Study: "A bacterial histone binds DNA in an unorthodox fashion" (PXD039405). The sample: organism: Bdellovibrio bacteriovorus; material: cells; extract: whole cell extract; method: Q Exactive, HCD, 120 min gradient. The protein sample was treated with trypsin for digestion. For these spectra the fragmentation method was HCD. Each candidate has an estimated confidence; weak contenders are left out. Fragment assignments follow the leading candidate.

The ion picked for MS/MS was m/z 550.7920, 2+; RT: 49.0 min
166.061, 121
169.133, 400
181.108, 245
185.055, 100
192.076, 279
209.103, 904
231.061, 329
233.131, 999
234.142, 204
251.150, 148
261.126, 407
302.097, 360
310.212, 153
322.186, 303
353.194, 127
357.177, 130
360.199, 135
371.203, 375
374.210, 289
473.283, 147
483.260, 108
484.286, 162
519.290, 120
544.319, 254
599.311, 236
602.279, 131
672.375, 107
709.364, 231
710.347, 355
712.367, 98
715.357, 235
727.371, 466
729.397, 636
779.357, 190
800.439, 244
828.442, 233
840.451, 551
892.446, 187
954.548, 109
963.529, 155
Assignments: 234.142 is y2 +SK, 371.203 is y3 +H, 484.286 is y4 +I, 599.311 is y5 +D, 727.371 is y6 +Q, 840.451 is y7 +I, 261.126 is b2 +M[+15.9949]L, 374.210 is b3 +I, 353.194 is y3-H2O, 709.364 is y6-H2O, 710.347 is y6-NH3, 310.212 is b3-CH4SO, 712.367 is b6-H2O, 233.131 is a2, 251.150 is internal IH, 357.177 is internal IQD
Proposed sequence: M[+15.9949]LIQDIHSK
Match confidence: 0.99
PTMs: oxidation on M1
Molecular formula: C47H81N13O15S
Theoretical neutral mass: 1099.5696 Da
Error: -0.1 ppm
Intensity explained: 45%
Bond coverage: 6 of 8
Measured neutral mass: 1099.569 Da
Likely interfering peptide: DDAAGQAIANR [z=2] - 231.061 is b2, 302.097 is b3, 360.199 is y3, 473.283 is y4, 544.319 is y5, 672.375 is y6, 729.397 is y7, 800.439 is y8